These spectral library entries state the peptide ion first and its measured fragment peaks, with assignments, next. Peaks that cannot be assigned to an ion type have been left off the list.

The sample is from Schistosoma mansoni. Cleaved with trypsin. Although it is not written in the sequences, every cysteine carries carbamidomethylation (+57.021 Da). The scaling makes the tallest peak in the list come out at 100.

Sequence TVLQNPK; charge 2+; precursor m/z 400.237
72.082(18) Imm-V; 74.061(14) a1; 84.045(6) Imm-Q-NH3; 84.081(10) Imm-K-NH3; 86.097(50) Imm-L/I;
101.071(10) Imm-Q; 130.086(4) y1-NH3; 147.113(8) y1; 173.129(100) a2; 183.113(1) b2-H2O;
201.123(15) b2; 226.155(4) y2-H2O; 242.150(8) internal LQ; 243.109(2) internal QN; 244.166(21) y2;
341.182(6) y3-NH3; 356.192(7) internal LQN; 358.209(17) y3; 468.257(4) y4-H2O; 469.240(7) y4-NH3;
486.268(8) y4; 599.351(58) y5; 698.421(2) y6
Match probability: 99%

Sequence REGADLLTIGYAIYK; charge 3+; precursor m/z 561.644
129.102(25) y1-H2O; 130.086(10) y1-NH3; 136.076(37) Imm-Y; 147.113(18) y1; 292.130(23) internal GYA;
310.176(20) y2; 405.213(9) internal IGYA; 414.211(3) b4; 423.264(5) y3; 494.298(4) y4;
512.209(6) b5-NH3; 529.235(100) b5; 614.322(7) a6; 642.319(53) b6; 657.359(4) y5;
714.381(27) y6; 727.408(11) a7; 755.405(15) b7; 827.457(11) y7; 838.441(23) b8-H2O;
856.451(8) b8; 928.510(6) y8
Match probability: 99%

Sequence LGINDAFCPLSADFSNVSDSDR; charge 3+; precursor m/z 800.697
171.113(12) b2; 173.130(4) internal LS-CO; 175.119(48) y1; 183.113(5) internal LS-H2O; 183.149(38) internal PL-CO;
187.072(5) internal DA; 201.124(4) internal LS; 202.083(6) internal SN; 203.066(3) internal SD; 211.145(11) internal PL;
228.134(4) internal IN; 230.077(6) internal ND; 235.108(11) internal FS; 258.092(5) internal CP; 273.119(4) y2-NH3;
274.103(8) internal SAD; 280.166(16) internal PLS-H2O; 284.200(3) b3; 298.176(10) internal PLS; 301.114(5) internal NDA;
308.107(4) internal FC; 371.176(10) internal CPL; 377.178(48) y3; 458.207(4) internal CPLS; 484.241(29) internal PLSAD;
492.204(10) y4; 513.267(3) b5; 579.237(100) y5; 584.307(4) b6; 660.294(4) y6-H2O;
678.305(19) y6; 731.372(11) b7; 792.350(35) y7; 862.354(8) y8-NH3; 874.379(8) b8-NH3;
879.380(76) y8; 891.404(14) b8; 1009.421(5) y9-NH3; 1026.449(63) y9; 1124.452(9) y10-NH3;
1141.470(55) y10; 1212.512(41) y11; 1282.518(5) y12-NH3; 1299.545(72) y12
Match probability: 99%

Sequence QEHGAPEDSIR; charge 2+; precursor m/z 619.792
86.097(5) Imm-L/I; 102.055(1) Imm-E; 110.072(52) Imm-H; 112.087(2) Imm-R-NH3; 129.066(1) internal GA;
158.093(2) y1-NH3; 175.119(15) y1; 195.088(11) internal HG; 240.098(16) b2-H2O; 249.098(1) internal EH-H2O;
258.108(1) b2; 266.126(6) internal HGA; 267.109(4) internal EH; 342.130(2) internal PED; 358.210(1) y3-NH3;
375.235(31) y3; 377.156(8) b3-H2O; 378.141(13) b3-NH3; 395.168(6) b3; 434.179(3) b4-H2O;
435.162(25) b4-NH3; 490.263(9) y4; 491.239(1) y9^2; 495.230(2) a5; 505.214(3) b5-H2O;
506.201(13) b5-NH3; 523.228(2) b5; 610.790(1) parent-H2O^2; 716.358(90) y6; 787.393(26) y7;
827.384(2) y8-NH3; 844.416(100) y8; 847.323(2) b8-NH3; 981.475(41) y9
Match probability: 99%